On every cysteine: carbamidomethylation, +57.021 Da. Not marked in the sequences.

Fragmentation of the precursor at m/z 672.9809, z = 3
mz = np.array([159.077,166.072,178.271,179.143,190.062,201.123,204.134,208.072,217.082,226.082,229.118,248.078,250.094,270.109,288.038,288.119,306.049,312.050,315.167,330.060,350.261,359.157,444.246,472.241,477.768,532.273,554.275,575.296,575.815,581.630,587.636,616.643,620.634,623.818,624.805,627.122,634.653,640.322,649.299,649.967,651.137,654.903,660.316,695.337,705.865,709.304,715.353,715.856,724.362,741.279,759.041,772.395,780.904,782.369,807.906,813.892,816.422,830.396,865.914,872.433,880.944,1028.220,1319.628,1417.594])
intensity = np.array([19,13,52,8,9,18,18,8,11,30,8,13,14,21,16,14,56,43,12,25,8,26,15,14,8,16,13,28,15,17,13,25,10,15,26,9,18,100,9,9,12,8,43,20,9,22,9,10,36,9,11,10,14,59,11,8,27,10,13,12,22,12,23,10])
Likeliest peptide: ASEALKPDS(ph)QKSYAEQGK (0.98)
Modified residues: phosphorylation on S9; Formula: C82H134N23O34P; Precursor error: +0.4 ppm; Matched intensity: 46%; Order not fixed by the main ion series: P7-K11, A14-Q16, G17-K18
Matched peaks: 159.077: b2, 204.134: y2, 217.082: internal SE, 270.109: b3-H2O, 288.119: b3, 315.167: y3-NH3, 359.157: b4, 444.246: a5, 472.241: b5, 532.273: y5, 554.275: y10-H3PO4²⁺, 640.322: p-H3PO4³⁺, 649.299: y17³⁺, 660.316: y12-H3PO4²⁺, 695.337: y6, 709.304: y12²⁺, 724.362: y13-H3PO4²⁺, 780.904: y14-H3PO4²⁺, 782.369: y7, 816.422: y15-H3PO4²⁺, 880.944: y16-H3PO4²⁺, 1319.628: y12-H3PO4, 1417.594: y12

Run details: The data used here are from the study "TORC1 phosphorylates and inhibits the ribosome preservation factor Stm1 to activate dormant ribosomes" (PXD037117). Organisms in this study: Saccharomyces cerevisiae and Homo sapiens. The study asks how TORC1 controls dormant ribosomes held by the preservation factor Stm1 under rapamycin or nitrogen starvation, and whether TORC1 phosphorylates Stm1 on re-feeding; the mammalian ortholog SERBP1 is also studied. Tandem mass spectra were obtained on Orbitrap Fusion Lumos.